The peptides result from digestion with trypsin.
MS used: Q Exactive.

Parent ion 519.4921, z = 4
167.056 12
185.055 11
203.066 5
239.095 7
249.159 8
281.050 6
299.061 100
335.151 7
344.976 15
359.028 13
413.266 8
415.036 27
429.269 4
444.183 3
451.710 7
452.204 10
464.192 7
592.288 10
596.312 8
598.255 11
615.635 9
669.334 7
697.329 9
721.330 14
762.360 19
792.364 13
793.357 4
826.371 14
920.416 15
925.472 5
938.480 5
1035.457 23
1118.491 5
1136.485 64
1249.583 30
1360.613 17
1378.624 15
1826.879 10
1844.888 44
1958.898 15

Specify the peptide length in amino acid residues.
A total of 18 residues.

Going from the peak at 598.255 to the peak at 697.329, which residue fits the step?
Observed difference: 99.074. Matching residue: valine (V). Residue mass: 99.068.

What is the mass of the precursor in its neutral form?
(m/z − 1.00728) × 4 = 2073.939 Da.

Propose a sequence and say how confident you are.
DDGRPGVEITDQAEKEC[Carbamidomethyl]R
Est. probability: 0.99
Alternative assignments: none close

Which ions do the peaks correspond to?
335.151 [y2 +C[Carbamidomethyl]R] | 464.192 [y3 +E] | 592.288 [y4 +K] | 721.330 [y5 +E] | 792.364 [y6 +A] | 920.416 [y7 +Q] | 1035.457 [y8 +D] | 1136.485 [y9 +T] | 1249.583 [y10 +I] | 1378.624 [y11 +E] | 1844.888 [y16] | 615.635 [y16+++] | 444.183 [b4] | 598.255 [b6 +PG] | 697.329 [b7 +V] | 826.371 [b8 +E] | 451.710 [y7-H2O++] | 452.204 [y7-NH3++] | 1118.491 [y9-H2O] | 1360.613 [y11-H2O] | 1826.879 [y16-H2O] | 203.066 [a2] | 669.334 [a7]

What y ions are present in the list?
y2, y3, y4, y5, y6, y7, y8, y9, y10, y11 and y16.